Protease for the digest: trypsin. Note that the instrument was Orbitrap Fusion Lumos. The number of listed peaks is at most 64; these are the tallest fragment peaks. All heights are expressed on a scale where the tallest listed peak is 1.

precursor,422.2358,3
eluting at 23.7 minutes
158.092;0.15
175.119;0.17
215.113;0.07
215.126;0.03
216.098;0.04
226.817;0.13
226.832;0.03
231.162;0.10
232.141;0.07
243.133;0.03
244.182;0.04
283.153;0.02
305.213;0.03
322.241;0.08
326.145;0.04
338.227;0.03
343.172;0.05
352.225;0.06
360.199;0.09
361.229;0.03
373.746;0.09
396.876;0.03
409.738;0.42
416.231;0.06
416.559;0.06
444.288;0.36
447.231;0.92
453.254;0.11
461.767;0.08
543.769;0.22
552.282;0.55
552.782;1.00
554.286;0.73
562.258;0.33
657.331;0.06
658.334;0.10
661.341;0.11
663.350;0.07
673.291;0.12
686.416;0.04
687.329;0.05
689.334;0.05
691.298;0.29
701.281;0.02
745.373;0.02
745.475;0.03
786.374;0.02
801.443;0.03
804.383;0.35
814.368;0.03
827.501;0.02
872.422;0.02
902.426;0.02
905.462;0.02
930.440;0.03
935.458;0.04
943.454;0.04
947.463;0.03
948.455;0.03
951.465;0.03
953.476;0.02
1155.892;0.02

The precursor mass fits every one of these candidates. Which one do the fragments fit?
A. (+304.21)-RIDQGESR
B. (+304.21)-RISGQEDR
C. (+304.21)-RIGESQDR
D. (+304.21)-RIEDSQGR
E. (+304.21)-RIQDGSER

D
Matched b and y ions per candidate: 4 for A, 4 for B, 4 for C, 11 for D and 4 for E.

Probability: 99%
Explained peaks:
158.09,y1-NH3
175.12,y1
215.11,y2-NH3
216.10,internal SQ
231.16,b1^2+
232.14,y2
243.13,internal IE
305.21,intact tag
343.17,y3-NH3
352.23,b3^2+
360.20,y3
409.74,b4^2+
416.23,parent-H2O^3+
416.56,parent-NH3^3+
447.23,y4
453.25,b5^2+
562.26,y5
673.29,y6-H2O
686.42,b3-NH3
691.30,y6
786.37,y7-H2O
801.44,b4-NH3
804.38,y7